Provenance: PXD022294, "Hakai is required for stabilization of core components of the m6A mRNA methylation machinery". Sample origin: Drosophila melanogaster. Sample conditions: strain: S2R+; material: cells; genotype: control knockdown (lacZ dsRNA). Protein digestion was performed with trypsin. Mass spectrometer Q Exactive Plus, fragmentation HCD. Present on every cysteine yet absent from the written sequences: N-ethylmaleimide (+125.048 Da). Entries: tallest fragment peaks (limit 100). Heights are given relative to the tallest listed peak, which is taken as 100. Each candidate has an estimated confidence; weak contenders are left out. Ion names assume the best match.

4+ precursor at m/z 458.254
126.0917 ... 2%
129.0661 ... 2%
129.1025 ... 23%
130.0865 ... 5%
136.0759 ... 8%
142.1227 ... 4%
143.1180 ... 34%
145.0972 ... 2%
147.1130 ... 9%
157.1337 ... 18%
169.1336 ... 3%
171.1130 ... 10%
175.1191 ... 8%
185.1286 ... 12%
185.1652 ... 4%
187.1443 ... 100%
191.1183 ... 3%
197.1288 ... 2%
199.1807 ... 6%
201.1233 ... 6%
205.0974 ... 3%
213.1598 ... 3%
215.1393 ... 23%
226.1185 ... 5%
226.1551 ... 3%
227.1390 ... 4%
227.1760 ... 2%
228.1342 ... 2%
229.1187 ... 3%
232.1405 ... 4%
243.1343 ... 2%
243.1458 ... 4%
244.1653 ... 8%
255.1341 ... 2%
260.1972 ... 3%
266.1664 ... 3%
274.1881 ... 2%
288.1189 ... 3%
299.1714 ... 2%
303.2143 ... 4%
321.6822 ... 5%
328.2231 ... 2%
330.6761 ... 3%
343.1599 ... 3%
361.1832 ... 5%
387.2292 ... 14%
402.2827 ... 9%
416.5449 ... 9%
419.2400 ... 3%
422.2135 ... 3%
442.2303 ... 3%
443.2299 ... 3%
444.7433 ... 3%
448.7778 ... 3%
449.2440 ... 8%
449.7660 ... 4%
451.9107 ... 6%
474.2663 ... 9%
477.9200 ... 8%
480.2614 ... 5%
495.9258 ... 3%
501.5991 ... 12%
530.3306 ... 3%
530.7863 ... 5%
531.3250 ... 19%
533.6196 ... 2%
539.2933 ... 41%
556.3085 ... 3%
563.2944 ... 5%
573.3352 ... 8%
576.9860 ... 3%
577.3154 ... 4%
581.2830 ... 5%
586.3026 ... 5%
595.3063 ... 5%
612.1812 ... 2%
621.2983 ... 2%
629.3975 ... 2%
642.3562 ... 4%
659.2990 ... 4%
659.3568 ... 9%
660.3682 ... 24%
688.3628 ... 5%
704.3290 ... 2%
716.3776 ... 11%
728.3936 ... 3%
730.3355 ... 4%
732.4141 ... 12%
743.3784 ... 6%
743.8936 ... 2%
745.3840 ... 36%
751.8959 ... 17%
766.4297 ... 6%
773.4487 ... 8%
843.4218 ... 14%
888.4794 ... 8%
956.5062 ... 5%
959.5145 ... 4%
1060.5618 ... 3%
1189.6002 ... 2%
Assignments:
- 147.1130: y1 +K
- 303.2143: y2 +R
- 402.2827: y3 +V
- 531.3250: y4 +E
- 266.1664: y4^2+
- 660.3682: y5 +E
- 773.4487: y6 +L
- 387.2292: y6^2+
- 888.4794: y7 +D
- 444.7433: y7^2+
- 959.5145: y8 +A
- 480.2614: y8^2+
- 1060.5618: y9 +T
- 530.7863: y9^2+
- 1189.6002: y10 +E
- 595.3063: y10^2+
- 659.3568: y11^2+ +K
- 716.3776: y12^2+ +N
- 477.9200: y12^3+
- 751.8959: y13^2+ +A
- 501.5991: y13^3+
- 539.2933: y14^3+ +L
- 576.9860: y15^3+ +L
- 215.1393: b2 +TL
- 328.2231: b3 +L
- 129.1025: y1-H2O
- 130.0865: y1-NH3
- 642.3562: y5-H2O
- 321.6822: y5-H2O^2+
- 586.3026: y10-H2O^2+
- 743.3784: y13-NH3^2+
- 197.1288: b2-H2O
- 187.1443: a2
- 157.1337: int. LA-CO
- 185.1286: int. LA
- 199.1807: int. LL-CO
- 201.1233: int. DL-CO
- 227.1760: int. LL
- 229.1187: int. DL
- 243.1343: int. LE
- 243.1458: int. NK
- 288.1189: int. TAD
- 299.1714: int. LAN
- 577.3154: y15^3+ iso1
Shortlist:
#1 TLLANKETADLEEVRK (confidence 0.99)
Elemental formula: C78H136N22O28 | Theoretical neutral mass: 1828.9894 Da | Intensity explained: 60% | Backbone bonds with an ion: 15 of 15 | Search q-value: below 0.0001 | From protein: Heat shock 70 kDa protein cognate 5 (Hsc70-5, P29845) | Order not shown by the fragments: none